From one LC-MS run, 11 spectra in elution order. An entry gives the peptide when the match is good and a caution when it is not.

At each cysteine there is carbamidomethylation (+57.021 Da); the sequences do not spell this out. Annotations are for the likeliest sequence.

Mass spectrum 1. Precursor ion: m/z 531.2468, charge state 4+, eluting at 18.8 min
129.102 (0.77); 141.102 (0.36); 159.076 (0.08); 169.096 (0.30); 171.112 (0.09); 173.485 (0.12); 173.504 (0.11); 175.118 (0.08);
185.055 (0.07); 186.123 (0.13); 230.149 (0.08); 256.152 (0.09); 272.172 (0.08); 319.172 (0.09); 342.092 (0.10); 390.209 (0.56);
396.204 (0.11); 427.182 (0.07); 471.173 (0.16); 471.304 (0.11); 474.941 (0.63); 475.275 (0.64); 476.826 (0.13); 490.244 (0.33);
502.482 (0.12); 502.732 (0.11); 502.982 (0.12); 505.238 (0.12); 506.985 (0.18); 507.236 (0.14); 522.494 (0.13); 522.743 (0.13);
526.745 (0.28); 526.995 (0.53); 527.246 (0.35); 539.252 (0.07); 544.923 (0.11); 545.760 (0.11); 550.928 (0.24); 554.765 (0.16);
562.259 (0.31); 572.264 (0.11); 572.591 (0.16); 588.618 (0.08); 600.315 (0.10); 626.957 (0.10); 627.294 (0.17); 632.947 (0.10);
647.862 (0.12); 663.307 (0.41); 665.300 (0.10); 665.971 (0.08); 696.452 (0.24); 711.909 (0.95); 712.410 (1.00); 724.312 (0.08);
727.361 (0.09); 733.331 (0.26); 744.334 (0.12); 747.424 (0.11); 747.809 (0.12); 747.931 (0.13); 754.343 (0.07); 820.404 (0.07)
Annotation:
390.209 → y4
526.995 → parent-NH3++++
663.307 → y7
527.246 → parent-NH3++++ M+1
490.244 → y10++
562.259 → y6
526.745 → parent-H2O++++
733.331 → y15++
550.928 → y17+++
627.294 → y19+++ M+1
554.765 → y11++
505.238 → y5
396.204 → y8++
545.760 → y11-H2O++
626.957 → y19+++
342.092 → b3-NH3
665.300 → y20+++
319.172 → y3
588.618 → y18+++
175.118 → y1
754.343 → b8-NH3
Top hit: QDDLGKGGNEESTKTGN[Deamidated]AGSR
Probability correct: 0.99
Organism: Mus musculus | Residues whose order the peaks leave open: G5-K6, G7-E10, S12-T13, G19-S20

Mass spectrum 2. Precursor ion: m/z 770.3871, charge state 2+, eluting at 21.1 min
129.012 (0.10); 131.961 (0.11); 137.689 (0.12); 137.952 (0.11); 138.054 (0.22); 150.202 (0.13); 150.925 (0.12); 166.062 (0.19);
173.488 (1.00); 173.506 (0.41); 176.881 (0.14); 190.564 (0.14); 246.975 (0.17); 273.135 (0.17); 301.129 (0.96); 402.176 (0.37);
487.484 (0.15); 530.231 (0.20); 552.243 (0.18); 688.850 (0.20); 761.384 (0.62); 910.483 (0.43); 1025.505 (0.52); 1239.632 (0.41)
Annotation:
301.129 → b2
761.384 → parent-H2O++
1025.505 → y9
910.483 → y8
1239.632 → y11
402.176 → b3
688.850 → y12++
273.135 → a2
Top hit: YHTIN[Deamidated]GHNAEVRK
Probability correct: 0.90
Organism: Mus musculus | Residues whose order the peaks leave open: G6-K13

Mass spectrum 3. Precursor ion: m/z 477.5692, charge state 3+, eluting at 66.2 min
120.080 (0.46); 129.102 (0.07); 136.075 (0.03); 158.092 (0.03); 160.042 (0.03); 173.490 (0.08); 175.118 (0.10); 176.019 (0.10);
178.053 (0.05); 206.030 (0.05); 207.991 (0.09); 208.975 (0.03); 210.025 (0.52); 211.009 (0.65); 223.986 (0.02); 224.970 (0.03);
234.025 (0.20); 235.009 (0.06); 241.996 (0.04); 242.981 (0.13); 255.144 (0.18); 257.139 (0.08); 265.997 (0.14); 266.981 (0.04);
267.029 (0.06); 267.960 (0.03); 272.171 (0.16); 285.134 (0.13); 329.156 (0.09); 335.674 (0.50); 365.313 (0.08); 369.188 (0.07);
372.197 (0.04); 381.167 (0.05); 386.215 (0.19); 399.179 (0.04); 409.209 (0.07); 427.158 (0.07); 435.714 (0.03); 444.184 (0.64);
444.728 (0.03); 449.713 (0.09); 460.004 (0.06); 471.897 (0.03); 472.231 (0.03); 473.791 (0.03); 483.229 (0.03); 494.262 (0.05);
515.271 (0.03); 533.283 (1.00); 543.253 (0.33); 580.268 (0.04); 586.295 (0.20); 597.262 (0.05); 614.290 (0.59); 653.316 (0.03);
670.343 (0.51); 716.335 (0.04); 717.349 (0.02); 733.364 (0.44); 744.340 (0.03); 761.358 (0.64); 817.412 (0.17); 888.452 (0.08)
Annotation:
533.283 → y4
761.358 → b7
444.184 → b4
614.290 → b6
670.343 → y5
335.674 → y5++
120.080 → imm. F
733.364 → a7
543.253 → b5
586.295 → a6
386.215 → y3
255.144 → y2-NH3
817.412 → y6
272.171 → y2
285.134 → internal FH
175.118 → y1
329.156 → b3
449.713 → b8++
888.452 → y7
257.139 → internal FH-CO
427.158 → b4-NH3
369.188 → y3-NH3
409.209 → y6++
494.262 → y8++
597.262 → b6-NH3
580.268 → b10++
399.179 → internal HFN
158.092 → y1-NH3
444.728 → y7++
653.316 → y5-NH3
472.231 → parent-NH3+++ M+1
471.897 → parent-NH3+++
515.271 → y4-H2O
Top hit: RGN[Deamidated]DVAFHFNPR
Probability correct: 0.90
Organism: Mus musculus | Residues whose order the peaks leave open: R1-N3

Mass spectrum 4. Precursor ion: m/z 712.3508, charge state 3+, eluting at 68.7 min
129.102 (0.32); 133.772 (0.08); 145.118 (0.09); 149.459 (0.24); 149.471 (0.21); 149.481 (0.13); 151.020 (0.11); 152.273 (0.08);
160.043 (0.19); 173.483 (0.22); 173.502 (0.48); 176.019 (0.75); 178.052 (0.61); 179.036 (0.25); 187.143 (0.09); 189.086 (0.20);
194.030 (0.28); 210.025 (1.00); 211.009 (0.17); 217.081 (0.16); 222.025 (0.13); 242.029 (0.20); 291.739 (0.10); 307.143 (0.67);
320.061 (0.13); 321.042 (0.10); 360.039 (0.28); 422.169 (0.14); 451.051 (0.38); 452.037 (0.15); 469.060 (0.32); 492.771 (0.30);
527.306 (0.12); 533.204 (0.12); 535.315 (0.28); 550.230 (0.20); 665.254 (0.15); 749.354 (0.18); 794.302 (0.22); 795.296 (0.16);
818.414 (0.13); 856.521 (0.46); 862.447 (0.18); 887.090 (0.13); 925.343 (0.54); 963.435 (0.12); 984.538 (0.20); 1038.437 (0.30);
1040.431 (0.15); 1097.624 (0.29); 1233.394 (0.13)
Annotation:
307.143 → y2
925.343 → y7
129.102 → y1-H2O
492.771 → b8++
1038.437 → y8
1097.624 → b9
794.302 → y6
984.538 → b8
550.230 → y4
665.254 → y5
422.169 → y3
533.204 → y4-NH3
Top hit: LKKLEEDQIIMEDQN[Deamidated]CK
Probability correct: 0.99
Organism: Mus musculus | Residues whose order the peaks leave open: L1-Q8, C16-K17

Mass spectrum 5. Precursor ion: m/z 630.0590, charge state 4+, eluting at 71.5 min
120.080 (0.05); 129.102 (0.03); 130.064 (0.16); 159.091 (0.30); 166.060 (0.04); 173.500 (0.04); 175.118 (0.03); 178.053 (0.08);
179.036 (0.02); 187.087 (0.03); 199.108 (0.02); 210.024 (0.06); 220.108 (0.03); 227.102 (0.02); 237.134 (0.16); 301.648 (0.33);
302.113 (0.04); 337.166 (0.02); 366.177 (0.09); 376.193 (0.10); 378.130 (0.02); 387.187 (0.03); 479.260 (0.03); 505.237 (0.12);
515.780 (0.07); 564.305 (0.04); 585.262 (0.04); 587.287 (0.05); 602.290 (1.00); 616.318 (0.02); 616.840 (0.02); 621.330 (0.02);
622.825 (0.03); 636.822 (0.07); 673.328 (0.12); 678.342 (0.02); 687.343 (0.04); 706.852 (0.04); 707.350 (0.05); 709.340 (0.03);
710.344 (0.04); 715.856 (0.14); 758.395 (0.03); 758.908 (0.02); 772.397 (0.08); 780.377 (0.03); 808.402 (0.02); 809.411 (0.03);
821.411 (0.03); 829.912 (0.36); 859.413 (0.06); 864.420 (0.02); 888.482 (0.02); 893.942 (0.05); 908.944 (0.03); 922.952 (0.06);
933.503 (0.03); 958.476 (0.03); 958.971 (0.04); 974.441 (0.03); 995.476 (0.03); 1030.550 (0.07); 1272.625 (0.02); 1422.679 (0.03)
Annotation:
602.290 → y5
829.912 → b15++
301.648 → y5++
159.091 → imm. W
237.134 → b2
715.856 → b13++
505.237 → y4
673.328 → y6
376.193 → y3
366.177 → b3
772.397 → b14++
636.822 → b11++
922.952 → b16++
859.413 → y7
587.287 → b10++
707.350 → b13-NH3++
687.343 → b12++
706.852 → b13-H2O++
302.113 → internal DW
958.971 → b17++ M+1
585.262 → y5-NH3
387.187 → internal TGID
974.441 → y8
479.260 → b4
175.118 → y1
958.476 → b17++
227.102 → internal PE
337.166 → y6++
199.108 → internal PE-CO
678.342 → b12-H2O++
1272.625 → b11
Top hit: VHELKEHN[Deamidated]GQVTGIDWAPESNR
Probability correct: 0.90
Organism: Mus musculus | Residues whose order the peaks leave open: V1-H2, K5-Q10, S20-N21

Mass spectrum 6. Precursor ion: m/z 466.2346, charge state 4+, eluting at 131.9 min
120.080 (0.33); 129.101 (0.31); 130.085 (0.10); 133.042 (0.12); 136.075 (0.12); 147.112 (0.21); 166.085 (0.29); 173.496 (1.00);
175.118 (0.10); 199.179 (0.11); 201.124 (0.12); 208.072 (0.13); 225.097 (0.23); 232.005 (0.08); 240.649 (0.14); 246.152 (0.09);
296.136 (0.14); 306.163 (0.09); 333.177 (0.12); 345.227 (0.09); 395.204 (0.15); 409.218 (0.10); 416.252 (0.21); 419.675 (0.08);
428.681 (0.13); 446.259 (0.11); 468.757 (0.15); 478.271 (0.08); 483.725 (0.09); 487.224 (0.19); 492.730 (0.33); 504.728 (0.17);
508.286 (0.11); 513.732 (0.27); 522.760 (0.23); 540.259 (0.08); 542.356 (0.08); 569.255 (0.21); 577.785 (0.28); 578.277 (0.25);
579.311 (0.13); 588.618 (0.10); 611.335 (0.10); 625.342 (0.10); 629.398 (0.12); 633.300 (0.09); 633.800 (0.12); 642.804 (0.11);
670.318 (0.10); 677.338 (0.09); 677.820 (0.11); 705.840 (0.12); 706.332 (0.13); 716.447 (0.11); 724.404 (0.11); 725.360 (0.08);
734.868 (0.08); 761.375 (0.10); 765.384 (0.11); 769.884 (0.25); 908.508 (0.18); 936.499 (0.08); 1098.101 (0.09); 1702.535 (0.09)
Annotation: none
Top hit: unassigned

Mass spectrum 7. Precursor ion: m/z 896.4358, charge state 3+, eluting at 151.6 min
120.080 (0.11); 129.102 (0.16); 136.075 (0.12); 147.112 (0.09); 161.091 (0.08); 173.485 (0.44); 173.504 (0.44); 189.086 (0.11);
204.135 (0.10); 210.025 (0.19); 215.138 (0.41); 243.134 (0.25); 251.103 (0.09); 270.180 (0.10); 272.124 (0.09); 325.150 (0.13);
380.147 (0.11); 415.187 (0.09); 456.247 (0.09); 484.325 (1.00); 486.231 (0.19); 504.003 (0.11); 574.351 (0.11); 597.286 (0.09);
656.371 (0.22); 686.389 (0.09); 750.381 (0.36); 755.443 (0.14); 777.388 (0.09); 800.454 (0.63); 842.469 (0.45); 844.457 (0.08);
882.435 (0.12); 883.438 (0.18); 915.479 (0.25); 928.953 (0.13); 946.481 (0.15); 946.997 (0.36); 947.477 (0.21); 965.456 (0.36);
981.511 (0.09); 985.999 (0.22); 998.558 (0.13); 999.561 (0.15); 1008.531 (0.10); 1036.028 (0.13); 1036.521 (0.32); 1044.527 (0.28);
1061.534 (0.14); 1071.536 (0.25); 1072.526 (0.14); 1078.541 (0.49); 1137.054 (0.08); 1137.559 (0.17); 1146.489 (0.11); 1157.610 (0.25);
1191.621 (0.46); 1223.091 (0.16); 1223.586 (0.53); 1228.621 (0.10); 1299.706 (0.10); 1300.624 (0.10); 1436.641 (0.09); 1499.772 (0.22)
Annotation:
484.325 → y4
842.469 → y8
215.138 → a2
1036.521 → y19++ M+1
1071.536 → y20++
243.134 → b2
656.371 → y6
1137.559 → y21++ M+1
1223.091 → y23++
999.561 → y10 M+1
755.443 → y7
928.953 → y17++
998.558 → y10
1036.028 → y19++
136.075 → imm. Y
272.124 → internal VGD
415.187 → b4
1137.054 → y21++
Top hit: LEGDMATIQVYEETSGVSVGDPVLR plus a sodium ion in place of a proton (+21.982 Da), site not determined
Probability correct: 0.40

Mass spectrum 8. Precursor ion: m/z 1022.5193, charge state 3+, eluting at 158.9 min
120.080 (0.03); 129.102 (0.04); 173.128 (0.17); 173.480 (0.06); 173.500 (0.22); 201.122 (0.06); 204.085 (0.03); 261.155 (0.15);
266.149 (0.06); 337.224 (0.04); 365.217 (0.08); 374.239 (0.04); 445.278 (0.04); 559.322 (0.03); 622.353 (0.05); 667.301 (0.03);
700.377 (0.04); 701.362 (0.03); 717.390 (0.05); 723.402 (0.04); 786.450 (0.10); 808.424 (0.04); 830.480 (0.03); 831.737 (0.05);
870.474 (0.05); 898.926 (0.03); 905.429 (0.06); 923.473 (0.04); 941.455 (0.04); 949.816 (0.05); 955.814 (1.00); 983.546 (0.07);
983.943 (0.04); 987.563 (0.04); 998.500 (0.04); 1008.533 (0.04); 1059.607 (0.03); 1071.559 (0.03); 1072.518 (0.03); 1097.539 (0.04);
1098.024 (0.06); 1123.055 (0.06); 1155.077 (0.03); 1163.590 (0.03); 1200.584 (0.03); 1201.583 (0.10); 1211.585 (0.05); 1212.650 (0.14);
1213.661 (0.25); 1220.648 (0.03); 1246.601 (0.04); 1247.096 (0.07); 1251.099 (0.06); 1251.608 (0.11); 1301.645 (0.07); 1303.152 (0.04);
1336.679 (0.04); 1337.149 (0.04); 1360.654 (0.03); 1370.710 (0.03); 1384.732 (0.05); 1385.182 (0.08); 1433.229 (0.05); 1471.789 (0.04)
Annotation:
955.814 → y28+++
173.128 → a2
261.155 → y2
1251.608 → y24++ M+1
786.450 → y7
201.122 → b2
1251.099 → y24++
1384.732 → b15
1433.229 → y28++
998.500 → y19++
445.278 → y4
374.239 → y3
723.402 → b8
129.102 → y1-H2O
559.322 → y5
120.080 → imm. F
1200.584 → y23++
Top hit: TVPPAVTGVTFLSGGQSEEEASINLNAINK + a sodium ion in place of a proton (+21.982 Da) (site open)
Probability correct: 0.40

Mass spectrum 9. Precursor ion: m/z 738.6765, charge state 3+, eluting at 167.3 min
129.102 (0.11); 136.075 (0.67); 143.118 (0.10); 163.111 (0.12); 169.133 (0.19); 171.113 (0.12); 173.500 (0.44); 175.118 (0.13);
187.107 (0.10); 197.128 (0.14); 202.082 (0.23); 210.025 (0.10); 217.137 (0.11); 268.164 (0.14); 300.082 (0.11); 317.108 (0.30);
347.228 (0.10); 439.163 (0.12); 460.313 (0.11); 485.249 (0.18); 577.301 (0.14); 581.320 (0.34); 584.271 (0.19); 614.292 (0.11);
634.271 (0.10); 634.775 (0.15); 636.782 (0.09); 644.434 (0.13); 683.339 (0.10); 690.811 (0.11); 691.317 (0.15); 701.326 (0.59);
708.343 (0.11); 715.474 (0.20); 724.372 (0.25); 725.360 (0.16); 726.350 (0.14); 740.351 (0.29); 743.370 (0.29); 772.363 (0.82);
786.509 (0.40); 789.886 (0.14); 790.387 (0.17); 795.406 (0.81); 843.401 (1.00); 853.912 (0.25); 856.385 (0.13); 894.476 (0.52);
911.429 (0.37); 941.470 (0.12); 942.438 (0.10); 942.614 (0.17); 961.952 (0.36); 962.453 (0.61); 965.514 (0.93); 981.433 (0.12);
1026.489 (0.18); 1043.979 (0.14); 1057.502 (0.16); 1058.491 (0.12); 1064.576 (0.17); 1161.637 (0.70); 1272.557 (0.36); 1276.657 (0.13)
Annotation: none
Top hit: unassigned

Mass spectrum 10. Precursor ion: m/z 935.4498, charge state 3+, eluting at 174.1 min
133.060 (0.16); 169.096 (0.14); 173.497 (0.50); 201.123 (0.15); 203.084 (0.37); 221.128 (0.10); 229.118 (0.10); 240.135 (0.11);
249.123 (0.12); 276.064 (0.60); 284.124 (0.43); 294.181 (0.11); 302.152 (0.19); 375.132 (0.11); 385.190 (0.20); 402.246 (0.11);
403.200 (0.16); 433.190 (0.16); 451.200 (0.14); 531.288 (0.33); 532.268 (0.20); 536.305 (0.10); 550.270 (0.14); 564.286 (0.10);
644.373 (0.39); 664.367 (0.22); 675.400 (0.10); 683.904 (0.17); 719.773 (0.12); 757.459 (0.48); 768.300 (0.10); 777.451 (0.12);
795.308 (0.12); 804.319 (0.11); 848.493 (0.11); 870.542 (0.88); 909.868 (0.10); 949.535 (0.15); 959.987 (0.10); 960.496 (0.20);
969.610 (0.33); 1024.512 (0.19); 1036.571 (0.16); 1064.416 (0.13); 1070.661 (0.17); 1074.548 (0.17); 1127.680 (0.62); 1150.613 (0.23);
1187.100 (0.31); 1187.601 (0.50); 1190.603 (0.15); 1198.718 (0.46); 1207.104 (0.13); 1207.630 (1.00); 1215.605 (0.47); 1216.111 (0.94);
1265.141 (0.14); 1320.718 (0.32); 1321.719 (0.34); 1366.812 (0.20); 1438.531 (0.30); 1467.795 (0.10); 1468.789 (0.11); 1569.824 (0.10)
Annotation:
1216.111 → y23++ M+1
870.542 → y7
1127.680 → y10
276.064 → b2
1187.601 → y22++ M+1
757.459 → y6
1215.605 → y23++
1198.718 → y11
284.124 → internal GPE
644.373 → y5
969.610 → y8
531.288 → y4
1187.100 → y22++
1438.531 → b13
1366.812 → y13
1024.512 → y19++
683.904 → y13++
1070.661 → y9
201.123 → internal TV
169.096 → internal PA
1265.141 → y24++
1207.104 → y23-NH3++
402.246 → y3
240.135 → internal PAA
375.132 → b3
675.400 → y13-NH3++
229.118 → internal EV
Top hit: DCVGPEVENACANPAAGTVILLENLR with a sodium ion in place of a proton (+21.982 Da); the site is not settled
Probability correct: 0.90
Organism: Mus musculus

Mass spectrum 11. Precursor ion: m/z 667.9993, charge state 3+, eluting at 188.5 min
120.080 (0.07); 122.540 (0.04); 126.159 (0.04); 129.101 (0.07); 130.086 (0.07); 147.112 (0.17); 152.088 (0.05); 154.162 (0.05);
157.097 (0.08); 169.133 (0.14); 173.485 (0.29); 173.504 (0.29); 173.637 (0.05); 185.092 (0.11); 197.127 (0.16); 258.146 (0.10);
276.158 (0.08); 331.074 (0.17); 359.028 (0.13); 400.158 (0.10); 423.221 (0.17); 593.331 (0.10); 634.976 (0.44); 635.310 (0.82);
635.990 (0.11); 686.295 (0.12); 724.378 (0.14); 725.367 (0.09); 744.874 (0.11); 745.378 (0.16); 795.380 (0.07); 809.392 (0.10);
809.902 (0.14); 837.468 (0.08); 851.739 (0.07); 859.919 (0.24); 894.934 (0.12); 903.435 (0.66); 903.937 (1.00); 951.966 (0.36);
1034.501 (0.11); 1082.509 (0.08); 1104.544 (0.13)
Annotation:
903.937 → y17++ M+1
635.310 → y18+++ M+1
903.435 → y17++
634.976 → y18+++
951.966 → y18++
859.919 → y16++
423.221 → y3
147.112 → y1
197.127 → b2
745.378 → y14++ M+1
169.133 → a2
724.378 → y6
894.934 → y17-NH3++
744.874 → y14++
593.331 → y5
809.392 → y15++
258.146 → y2-H2O
276.158 → y2
837.468 → y7
129.101 → y1-H2O
120.080 → imm. F
130.086 → y1-NH3
Top hit: VPSTEAEALASSLMGLFEK with a sodium ion in place of a proton (+21.982 Da) (unlocalised)
Probability correct: 0.90
Organism: Mus musculus

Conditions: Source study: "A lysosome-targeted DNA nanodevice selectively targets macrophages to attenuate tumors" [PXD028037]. The specimen is from Mus musculus. Cells lysed in 4% sodium deoxycholate, reduced with DTT, alkylated with iodoacetamide, trypsin digested overnight, SDC removed by TFA precipitation, desalted on Oasis HLB µElution plate; LC-MS/MS on Orbitrap Fusion Lumos. Digestion enzyme: trypsin. Measured on Orbitrap Fusion Lumos (HCD).